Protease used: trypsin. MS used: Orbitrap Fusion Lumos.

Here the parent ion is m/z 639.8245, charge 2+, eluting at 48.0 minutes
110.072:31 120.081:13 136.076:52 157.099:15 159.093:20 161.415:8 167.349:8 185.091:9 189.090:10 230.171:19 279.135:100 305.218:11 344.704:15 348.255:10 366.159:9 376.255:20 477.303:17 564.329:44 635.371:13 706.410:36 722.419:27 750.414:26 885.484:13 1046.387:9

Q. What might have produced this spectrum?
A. (tmtpro)-ATSWYSPY 0.98

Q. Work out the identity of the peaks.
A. 136.076 immonium Y | 157.099 int SP-CO | 159.093 immonium W | 185.091 int SP | 279.135 y2 | 305.218 whole tag | 348.255 a1 | 366.159 y3 | 376.255 b1 | 477.303 b2 | 564.329 b3 | 722.419 a4 | 750.414 b4